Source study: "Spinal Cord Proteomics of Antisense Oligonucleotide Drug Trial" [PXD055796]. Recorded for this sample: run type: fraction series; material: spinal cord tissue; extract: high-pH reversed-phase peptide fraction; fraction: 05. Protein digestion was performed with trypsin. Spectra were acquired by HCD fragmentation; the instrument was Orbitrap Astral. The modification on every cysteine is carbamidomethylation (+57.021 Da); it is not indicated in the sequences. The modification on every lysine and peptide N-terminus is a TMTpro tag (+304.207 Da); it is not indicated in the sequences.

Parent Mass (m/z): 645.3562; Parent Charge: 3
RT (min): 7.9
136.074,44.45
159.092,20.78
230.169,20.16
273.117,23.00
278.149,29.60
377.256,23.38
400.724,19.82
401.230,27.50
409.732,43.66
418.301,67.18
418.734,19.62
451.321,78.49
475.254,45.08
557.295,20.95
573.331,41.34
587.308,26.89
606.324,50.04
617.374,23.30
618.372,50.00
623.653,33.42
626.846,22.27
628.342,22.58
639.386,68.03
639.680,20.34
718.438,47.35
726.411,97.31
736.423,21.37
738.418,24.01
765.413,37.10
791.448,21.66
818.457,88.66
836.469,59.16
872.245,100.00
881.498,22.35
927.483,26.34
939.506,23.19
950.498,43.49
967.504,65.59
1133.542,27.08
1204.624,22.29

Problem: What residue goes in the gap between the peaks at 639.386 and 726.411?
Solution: The interval measures 87.025 and matches serine (S), residue mass 87.032.

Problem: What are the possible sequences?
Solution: ISETTMLQSGMK
Conf.: 0.99
Next best: -

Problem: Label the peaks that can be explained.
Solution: 451.321 y(1), 639.386 y(3), 726.411 y(4), 418.301 b(1), 836.469 b(5), 967.504 b(6), 418.734 y(5)-H2O²⁺, 818.457 b(5)-H2O, 639.680 prec-NH3³⁺

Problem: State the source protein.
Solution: Afadin (AFDN, P55196), residues 477 to 488.

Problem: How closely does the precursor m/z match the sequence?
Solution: The error is -2.2 ppm, given a calculated m/z of 645.3576.

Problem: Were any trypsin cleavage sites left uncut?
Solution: No missed cleavages.

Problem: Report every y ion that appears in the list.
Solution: y1, y3 and y4.